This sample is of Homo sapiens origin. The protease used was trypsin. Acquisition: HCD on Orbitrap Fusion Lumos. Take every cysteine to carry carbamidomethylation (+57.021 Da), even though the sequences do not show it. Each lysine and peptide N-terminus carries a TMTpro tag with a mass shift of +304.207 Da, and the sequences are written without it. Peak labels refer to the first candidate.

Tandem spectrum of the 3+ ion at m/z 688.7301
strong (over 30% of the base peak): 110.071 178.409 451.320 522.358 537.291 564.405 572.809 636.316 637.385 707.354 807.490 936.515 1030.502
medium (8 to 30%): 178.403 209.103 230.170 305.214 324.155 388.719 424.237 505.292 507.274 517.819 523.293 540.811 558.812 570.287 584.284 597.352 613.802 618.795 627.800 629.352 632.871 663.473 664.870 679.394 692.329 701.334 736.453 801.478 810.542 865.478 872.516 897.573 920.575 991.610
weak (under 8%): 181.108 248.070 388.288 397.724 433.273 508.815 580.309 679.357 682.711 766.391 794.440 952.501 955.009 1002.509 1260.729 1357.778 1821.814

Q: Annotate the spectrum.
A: H immonium at 110.071 | tag ion at 305.214 | b1 at 433.273 | y1 at 451.320 | y2 at 522.358 | b7++ at 537.291 | b8++ at 572.809 | b2 at 580.309 | b9++ at 629.352 | y3 at 637.385 | b10++ at 664.870 | y4 at 736.453 | b4 at 794.440 | b5-CH4SO at 801.478 | y5 at 807.490 | b5 at 865.478 | b6-CH4SO at 872.516 | y6 at 920.575 | b6 at 936.515 | y7 at 991.610

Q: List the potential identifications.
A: QM(+15.99)LTAAHALAVDAK
Confidence: near certain

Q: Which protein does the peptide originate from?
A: Focal adhesion kinase 1 (PTK2, Q05397), residues 1019 to 1032.